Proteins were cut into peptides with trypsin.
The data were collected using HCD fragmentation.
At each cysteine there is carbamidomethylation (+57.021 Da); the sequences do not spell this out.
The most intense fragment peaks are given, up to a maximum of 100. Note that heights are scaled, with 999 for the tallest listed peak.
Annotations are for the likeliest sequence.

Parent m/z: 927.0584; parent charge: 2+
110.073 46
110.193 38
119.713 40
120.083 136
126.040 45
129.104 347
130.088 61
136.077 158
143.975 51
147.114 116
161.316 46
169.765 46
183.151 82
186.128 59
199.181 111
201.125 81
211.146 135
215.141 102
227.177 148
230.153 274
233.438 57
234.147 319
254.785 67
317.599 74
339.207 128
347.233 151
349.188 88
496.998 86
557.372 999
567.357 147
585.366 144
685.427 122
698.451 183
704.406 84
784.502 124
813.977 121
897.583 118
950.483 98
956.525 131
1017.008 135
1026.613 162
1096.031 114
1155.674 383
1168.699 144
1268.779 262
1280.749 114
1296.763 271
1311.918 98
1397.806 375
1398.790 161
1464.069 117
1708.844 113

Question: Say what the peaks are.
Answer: y1 +K = 147.114; y2 +S = 234.147; y3 +I = 347.233; y5 +PI = 557.372; y6 +Q = 685.427; y7 +V = 784.502; y8 +I = 897.583; y9 +E = 1026.613; y10 +E = 1155.674; y11 +L = 1268.779; y12 +E = 1397.806; b5 = 585.366; b6 +L = 698.451; b10 = 1168.699; b11 +Q = 1296.763; y1-H2O = 129.104; y1-NH3 = 130.088; b5-H2O = 567.357; int PI-CO = 183.151; int II-CO = 199.181; int IS = 201.125; int PI = 211.146; int II = 227.177; int QPI = 339.207

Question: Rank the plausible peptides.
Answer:
* AKKKELEEIVQPIISK (very likely)

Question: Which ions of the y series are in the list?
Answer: y1, y2, y3, y5, y6, y7, y8, y9, y10, y11 and y12.

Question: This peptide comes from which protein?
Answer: Endoplasmic reticulum chaperone BiP (HSPA5, P11021), residues 618 to 633.

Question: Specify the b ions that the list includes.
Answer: b5, b6, b10 and b11.

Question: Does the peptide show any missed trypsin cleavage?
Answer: Count: 3. Location: after K2, K3 and K4.